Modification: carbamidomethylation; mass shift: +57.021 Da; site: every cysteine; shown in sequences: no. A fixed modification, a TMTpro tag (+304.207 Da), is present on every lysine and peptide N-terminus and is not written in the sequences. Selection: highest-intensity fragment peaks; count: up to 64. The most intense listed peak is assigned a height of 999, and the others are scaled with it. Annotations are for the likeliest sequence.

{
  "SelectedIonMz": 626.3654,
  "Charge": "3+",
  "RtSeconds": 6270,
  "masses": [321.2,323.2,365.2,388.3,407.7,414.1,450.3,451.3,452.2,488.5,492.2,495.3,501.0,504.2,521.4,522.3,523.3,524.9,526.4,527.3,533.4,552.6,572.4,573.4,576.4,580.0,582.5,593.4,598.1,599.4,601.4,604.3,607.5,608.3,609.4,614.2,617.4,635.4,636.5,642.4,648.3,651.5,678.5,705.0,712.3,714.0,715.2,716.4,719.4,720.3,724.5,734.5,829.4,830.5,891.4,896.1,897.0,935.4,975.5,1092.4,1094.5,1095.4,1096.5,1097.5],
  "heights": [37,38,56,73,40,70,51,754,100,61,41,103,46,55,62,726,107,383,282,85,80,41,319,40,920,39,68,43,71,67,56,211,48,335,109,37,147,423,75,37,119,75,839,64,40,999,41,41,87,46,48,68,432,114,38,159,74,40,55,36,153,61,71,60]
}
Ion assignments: y1+ at 451.3; y2+ at 522.3; y3+ at 635.4; y4+ at 734.5; y7++ at 524.9; y8++ at 582.5; b4+ at 601.4; b6+ at 829.4; b9++ at 572.4; b11++ at 678.5; b12++ at 714.0; y3-H2O+ at 617.4; y1+ isotope at 452.2; y2+ isotope at 523.3; y3+ isotope at 636.5; b6+ isotope at 830.5
Candidates: {"PGAALDPGCVLAK": 0.99}
Bond coverage: 7 of 12
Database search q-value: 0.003
Organism: Homo sapiens
Observed mass: 1876.074 Da
Order taken from the database: P1-A4, P7-C9

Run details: organism=Homo sapiens. The study asks which host proteins associate with Zika virus subgenomic flaviviral RNA (sfRNA) during infection. HEK293 cells expressing a BoxB-tagged sfRNA or a control RNA motif together with the BASU biotin ligase were infected with Zika virus or mock-infected, and biotinylated proteins were captured on streptavidin and quantified by isobaric-labelled LC-MS/MS. Biotin-labelled proteins captured on streptavidin magnetic beads, eluted by boiling, digested, TMT labelled, peptides fractionated; LC-MS/MS on Q Exactive Orbitrap. Sample conditions: strain: HEK293; material: streptavidin pulldown of cell lysate; extract: biotinylated proteins (BASU proximity labelling, streptavidin enrichment); mixed conditions: ZIKV sfRNA-BoxB or control RNA motif, Zika virus or mock infection. The sample was digested using trypsin. Spectra were recorded on Q Exactive HF using CID fragmentation. Expect fragment mass errors of up to 0.5 m/z.